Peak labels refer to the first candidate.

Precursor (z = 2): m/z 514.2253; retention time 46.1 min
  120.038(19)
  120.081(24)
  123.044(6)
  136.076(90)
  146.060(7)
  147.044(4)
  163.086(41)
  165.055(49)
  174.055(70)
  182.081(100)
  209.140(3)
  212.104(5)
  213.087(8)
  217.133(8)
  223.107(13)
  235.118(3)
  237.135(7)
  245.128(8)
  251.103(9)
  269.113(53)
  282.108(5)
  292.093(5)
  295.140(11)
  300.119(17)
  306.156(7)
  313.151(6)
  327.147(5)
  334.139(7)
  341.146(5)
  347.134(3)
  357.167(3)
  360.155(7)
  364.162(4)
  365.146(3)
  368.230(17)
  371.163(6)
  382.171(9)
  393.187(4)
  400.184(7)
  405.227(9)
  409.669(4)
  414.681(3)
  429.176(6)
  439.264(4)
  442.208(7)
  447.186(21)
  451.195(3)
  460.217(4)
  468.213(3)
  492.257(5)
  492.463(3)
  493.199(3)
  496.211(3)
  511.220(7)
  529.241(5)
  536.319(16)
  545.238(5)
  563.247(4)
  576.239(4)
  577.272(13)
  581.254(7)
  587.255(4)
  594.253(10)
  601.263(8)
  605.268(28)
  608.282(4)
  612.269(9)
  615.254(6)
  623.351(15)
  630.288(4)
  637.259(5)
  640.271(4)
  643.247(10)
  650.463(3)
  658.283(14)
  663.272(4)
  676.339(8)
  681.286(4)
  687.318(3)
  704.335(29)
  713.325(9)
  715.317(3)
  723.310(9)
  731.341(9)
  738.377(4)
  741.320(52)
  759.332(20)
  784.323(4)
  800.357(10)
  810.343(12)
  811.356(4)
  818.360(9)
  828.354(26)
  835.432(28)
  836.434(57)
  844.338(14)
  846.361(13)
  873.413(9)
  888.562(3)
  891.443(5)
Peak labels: imm. F = 120.081, imm. Y = 136.076, y1+ = 182.081, PGG internal = 212.104, a2+ = 217.133, b2+ = 245.128, y2-H2O+ = 251.103, y2+ = 269.113, PDS-H2O internal = 282.108, PDS internal = 300.119, PGGT internal = 313.151, b3+ = 360.155, PGGTS internal = 400.184, b4-H2O+ = 429.176, b4+ = 447.186, y6-H2O+ = 563.247, y6+ = 581.254, b6+ = 601.263, a7+ = 630.288, b7-H2O+ = 640.271, b7+ = 658.283, b8-H2O+ = 741.320, b8+ = 759.332, b9-H2O+ = 828.354, b9+ = 846.361
First choice: FPDSPGGTSY - 98%
Chemical formula: C46H62N10O17
Calculated mass: 1026.4294 Da
Precursor error: +6.4 ppm
Bond coverage: 7 of 9
Organism: Homo sapiens
Residues the ladder does not order: F1-P2, P5-G6

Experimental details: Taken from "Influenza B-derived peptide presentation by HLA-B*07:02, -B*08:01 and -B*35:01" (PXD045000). The sample is from Homo sapiens. Recorded for this sample: strain: C1R.B*35:01; material: B-lymphoblastoid cells; genotype: transfected with HLA-B*35:01; treatment: uninfected; extract: HLA class I peptides immunopurified with W6/32 antibody; fraction: pool 2. Enzyme field: none; sample not digested. Which instrument? Q Exactive.